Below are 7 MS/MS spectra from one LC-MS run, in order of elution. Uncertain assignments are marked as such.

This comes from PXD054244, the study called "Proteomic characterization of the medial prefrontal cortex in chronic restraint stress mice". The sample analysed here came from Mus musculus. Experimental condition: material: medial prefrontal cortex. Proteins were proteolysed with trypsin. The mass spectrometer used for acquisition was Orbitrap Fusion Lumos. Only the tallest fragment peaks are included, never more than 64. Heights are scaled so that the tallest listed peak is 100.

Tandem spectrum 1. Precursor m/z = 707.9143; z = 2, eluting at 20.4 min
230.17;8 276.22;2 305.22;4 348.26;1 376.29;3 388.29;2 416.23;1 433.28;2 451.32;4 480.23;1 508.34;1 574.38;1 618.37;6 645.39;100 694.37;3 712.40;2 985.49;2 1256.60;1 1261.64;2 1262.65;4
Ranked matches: unidentified
Observed mass: 1413.814 Da

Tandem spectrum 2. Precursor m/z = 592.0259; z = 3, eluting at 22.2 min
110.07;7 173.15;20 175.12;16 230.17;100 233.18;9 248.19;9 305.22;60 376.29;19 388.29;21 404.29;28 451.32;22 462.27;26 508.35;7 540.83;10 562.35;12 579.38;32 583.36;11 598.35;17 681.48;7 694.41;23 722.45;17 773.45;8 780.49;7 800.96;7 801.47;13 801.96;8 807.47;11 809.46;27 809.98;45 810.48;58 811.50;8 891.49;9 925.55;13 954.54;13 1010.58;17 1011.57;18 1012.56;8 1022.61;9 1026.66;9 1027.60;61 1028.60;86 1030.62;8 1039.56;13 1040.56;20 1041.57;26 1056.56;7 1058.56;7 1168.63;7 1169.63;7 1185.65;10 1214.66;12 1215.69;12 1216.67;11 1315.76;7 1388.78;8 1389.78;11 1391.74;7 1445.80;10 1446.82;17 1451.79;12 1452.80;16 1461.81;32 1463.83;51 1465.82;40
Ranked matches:
1. (+304.21)-GTNK(+304.21)ADAGK(+304.21): 0.40
Observed mass: 1773.056 Da
Ion assignments: y1 +K(+304.21) = 451.32, y2 +G = 508.35, y3 +A = 579.38, y4 +D = 694.41, b5(2+) = 540.83, b6(2+) +D = 598.35, y3-NH3 = 562.35, tag ion = 305.22

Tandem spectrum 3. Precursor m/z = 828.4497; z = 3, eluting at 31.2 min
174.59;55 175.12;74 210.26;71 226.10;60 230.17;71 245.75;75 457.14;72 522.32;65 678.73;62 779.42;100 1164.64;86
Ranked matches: no confident match
Observed mass: 2482.327 Da

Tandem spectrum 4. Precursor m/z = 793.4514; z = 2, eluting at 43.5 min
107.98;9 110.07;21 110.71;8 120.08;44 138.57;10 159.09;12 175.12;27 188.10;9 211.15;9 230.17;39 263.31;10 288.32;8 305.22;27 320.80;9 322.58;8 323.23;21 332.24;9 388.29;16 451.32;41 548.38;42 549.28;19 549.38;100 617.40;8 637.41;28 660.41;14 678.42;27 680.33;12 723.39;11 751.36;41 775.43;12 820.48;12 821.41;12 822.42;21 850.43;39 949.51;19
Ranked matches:
1. (+304.21)-EDMAVVWK(+304.21): 0.90
PTMs: a TMTpro tag on the N-terminus and a TMTpro tag on K8
Formula: C60[13C]14H118N12[15N]4O19S
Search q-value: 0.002
Observed mass: 1584.888 Da
Order not fixed by the main ion series: E1-D2
Ion assignments: y1 +K(+304.21) = 451.32, y2 +W = 637.41, b2 +(+304.21)-ED = 549.28, b3 +M = 680.33, b4 +A = 751.36, b5 +V = 850.43, b6 +V = 949.51, imm. W = 159.09, tag ion = 305.22

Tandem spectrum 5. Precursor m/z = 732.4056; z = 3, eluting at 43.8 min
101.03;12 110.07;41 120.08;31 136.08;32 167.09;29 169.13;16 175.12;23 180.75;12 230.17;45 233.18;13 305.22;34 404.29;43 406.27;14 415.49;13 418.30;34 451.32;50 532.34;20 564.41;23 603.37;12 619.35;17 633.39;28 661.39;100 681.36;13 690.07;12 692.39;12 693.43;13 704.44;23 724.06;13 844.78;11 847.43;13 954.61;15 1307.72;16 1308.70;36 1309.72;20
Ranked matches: no peptide assigned
Observed mass: 2194.195 Da

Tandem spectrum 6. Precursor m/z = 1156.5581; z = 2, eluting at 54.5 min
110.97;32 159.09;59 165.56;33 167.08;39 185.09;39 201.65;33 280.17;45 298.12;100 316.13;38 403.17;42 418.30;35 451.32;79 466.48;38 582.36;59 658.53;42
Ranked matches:
1. (+42.01)-SWSPSLPTQTC(+57.02)GAWEMK(+304.21): 0.70
Observed mass: 2311.102 Da
Ion assignments: y1 +K(+304.21) = 451.32, y2 +M = 582.36, b2 +(+42.01)-SW = 316.13, b3 +S = 403.17, b2-H2O = 298.12, internal SP-H2O = 167.08, internal SP = 185.09, imm. W = 159.09

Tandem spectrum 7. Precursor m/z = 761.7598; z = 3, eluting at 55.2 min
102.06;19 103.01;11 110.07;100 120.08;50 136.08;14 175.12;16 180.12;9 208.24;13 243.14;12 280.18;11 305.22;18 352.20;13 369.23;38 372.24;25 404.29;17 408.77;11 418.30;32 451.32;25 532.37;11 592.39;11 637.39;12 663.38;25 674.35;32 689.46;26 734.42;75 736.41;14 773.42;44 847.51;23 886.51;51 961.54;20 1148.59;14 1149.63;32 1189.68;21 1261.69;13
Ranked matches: unknown
Observed mass: 2282.258 Da